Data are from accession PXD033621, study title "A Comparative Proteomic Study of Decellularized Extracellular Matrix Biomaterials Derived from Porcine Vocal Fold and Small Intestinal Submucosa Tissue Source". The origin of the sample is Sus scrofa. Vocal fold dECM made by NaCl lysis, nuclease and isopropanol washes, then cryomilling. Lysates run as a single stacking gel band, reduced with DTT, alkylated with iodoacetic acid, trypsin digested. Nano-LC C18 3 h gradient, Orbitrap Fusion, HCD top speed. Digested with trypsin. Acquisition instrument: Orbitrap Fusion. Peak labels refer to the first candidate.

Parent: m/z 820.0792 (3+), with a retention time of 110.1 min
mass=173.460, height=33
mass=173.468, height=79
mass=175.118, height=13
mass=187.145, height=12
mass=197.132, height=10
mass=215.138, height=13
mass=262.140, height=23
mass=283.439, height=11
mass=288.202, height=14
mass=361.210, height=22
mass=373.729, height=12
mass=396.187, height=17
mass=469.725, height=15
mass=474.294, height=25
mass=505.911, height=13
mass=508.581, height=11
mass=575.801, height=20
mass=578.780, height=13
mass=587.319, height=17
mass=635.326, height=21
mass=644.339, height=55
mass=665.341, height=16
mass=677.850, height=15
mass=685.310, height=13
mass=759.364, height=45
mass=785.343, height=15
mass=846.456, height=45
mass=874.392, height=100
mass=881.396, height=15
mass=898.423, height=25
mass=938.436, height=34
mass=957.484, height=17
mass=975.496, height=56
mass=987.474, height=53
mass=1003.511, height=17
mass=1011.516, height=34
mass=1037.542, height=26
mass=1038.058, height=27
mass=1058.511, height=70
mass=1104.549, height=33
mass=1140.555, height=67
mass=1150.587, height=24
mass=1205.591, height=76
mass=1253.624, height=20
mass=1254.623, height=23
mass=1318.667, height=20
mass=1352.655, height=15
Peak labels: y2+ +DK = 262.14 | y3+ +V = 361.21 | y4+ +L = 474.29 | y8+ = 846.46 | y9+ +E = 975.50 | y10+ +E = 1104.55 | y11+ +T = 1205.59 | y12+ +I = 1318.67 | b8+ = 785.34 | b9+ +L = 898.42 | b10+ +L = 1011.52 | b11+ +E = 1140.56 | b12+ +I = 1253.62 | b13++ +T = 677.85 | y9-H2O+ = 957.48 | b12+ iso1 = 1254.62
Top candidate: GSSTDVHTLLEITEESDAVLVDK
How sure: near certain, 99%
Calculated monoisotopic mass: 2457.2122 Da
Precursor mass error: +1.4 ppm
Bond coverage: 11 of 22